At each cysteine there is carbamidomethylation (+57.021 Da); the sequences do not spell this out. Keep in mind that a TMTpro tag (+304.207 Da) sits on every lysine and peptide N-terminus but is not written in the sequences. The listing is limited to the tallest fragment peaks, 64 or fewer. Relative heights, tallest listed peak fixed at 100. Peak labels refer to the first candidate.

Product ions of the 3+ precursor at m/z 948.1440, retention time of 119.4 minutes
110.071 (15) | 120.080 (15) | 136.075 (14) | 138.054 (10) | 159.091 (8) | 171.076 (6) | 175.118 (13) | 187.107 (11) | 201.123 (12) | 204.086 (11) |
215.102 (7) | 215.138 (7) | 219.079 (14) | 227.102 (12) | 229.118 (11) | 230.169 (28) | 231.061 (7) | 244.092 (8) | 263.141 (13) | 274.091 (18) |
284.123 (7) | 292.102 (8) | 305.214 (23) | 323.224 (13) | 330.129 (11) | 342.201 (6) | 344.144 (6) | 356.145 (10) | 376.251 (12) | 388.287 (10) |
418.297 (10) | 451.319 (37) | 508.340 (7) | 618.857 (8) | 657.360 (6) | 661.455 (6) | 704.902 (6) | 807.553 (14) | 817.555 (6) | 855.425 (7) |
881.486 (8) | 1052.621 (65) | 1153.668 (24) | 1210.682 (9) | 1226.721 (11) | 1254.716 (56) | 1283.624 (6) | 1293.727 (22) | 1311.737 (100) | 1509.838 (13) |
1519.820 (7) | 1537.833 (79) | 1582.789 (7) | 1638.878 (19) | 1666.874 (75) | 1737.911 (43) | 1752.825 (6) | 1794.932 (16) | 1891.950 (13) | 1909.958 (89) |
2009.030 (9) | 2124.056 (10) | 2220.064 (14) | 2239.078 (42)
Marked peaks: 263.141: y2 | 376.251: b1 | 1052.621: b4 | 1153.668: b5 | 1254.716: b6 | 1311.737: b7 | 704.902: b8++ | 1537.833: b9 | 1666.874: b10 | 1737.911: b11 | 1794.932: b12 | 1909.958: b13 | 2009.030: b14 | 2124.056: b15 | 2239.078: b16 | 618.857: b6-H2O++ | 1293.727: b7-H2O | 1519.820: b9-H2O | 1891.950: b13-H2O | 1226.721: a6 | 1509.838: a9 | 1638.878: a10 | 187.107: DV-CO internal | 201.123: DL-CO internal | 215.102: DV internal | 227.102: PE internal | 229.118: DL internal | 231.061: DD internal | 244.092: AGD internal | 284.123: GPE internal | 330.129: EEA internal | 342.201: DLL internal | 344.144: DDL internal | 356.145: PEE internal | 305.214: cleaved tag
Best hit: AKEDTTGPEEAGDVDDLLDMI
Confidence in the match: almost certain, 99%
Not ruled out: nothing close
Monoisotopic mass: 2841.4087 Da; Explained intensity: 72%; Backbone bonds with an ion: 15 of 20; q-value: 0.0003; Protein match: X-ray repair cross-complementing protein 5 (Xrcc5, P27641); Taxon: Mus musculus; Residues whose order the peaks leave open: K2-D4, L17-D19, M20-I21

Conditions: The sample was sourced from Mus musculus. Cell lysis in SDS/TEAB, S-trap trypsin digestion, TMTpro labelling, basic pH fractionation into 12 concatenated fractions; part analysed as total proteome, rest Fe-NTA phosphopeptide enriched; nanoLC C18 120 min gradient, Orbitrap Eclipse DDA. Sample conditions: material: chondrocytes; extract: total protein (unenriched); fraction: 02. The proteins were cleaved with trypsin.